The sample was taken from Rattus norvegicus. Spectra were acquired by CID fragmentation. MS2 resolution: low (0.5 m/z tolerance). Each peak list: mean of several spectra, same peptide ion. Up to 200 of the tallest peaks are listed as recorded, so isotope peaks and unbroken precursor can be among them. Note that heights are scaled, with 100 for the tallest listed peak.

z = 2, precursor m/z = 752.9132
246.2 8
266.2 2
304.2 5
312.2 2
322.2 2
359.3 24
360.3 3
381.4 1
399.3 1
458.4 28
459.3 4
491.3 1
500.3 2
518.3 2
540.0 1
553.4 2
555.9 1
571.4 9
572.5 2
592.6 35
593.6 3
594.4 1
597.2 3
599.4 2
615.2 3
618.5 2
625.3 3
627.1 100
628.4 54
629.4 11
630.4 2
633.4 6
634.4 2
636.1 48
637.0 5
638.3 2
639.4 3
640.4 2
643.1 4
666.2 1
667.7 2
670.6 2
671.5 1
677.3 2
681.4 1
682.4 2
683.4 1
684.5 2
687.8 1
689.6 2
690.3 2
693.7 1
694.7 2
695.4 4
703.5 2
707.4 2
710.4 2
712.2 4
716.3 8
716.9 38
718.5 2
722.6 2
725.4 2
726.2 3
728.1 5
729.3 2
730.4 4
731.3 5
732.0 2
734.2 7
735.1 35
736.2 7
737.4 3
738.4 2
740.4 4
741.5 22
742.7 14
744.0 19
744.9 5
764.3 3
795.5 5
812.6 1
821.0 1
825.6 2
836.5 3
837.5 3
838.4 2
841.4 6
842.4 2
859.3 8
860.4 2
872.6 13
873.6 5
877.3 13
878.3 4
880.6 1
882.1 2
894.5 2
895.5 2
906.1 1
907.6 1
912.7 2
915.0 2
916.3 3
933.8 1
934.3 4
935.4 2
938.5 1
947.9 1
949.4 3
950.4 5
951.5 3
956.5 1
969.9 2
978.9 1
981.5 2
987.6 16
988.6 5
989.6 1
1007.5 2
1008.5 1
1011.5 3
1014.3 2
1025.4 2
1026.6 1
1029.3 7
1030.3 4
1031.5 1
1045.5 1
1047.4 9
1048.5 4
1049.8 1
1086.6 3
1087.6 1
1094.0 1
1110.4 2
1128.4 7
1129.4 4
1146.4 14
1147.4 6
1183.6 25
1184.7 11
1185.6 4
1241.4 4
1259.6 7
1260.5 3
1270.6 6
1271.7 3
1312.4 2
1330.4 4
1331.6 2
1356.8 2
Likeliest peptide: FSSPVDMLGLVLAR (almost certain)
Share of listed intensity explained: 60% | Bond coverage: 11 of 13
Annotation: 246.2 y2, 359.3 y3, 458.4 y4, 571.4 y5, 628.4 y6, 741.5 y7, 872.6 y8, 987.6 y9, 1086.6 y10, 1183.6 y11, 592.6 y11++, 636.1 y12++, 322.2 b3, 518.3 b5, 633.4 b6, 764.3 b7, 877.3 b8, 934.3 b9, 1047.4 b10, 1146.4 b11, 1259.6 b12, 627.1 y12-H2O++, 304.2 b3-H2O, 500.3 b5-H2O, 615.2 b6-H2O, 859.3 b8-H2O, 744.0 precursor-H2O++, 360.3 y3 isotope, 459.3 y4 isotope, 572.5 y5 isotope, 629.4 y6 isotope, 634.4 b6 isotope, 860.4 b8-H2O isotope, 873.6 y8 isotope, 878.3 b8 isotope, 935.4 b9 isotope, 988.6 y9 isotope, 1048.5 b10 isotope, 1087.6 y10 isotope, 1147.4 b11 isotope, 1184.7 y11 isotope, 1260.5 b12 isotope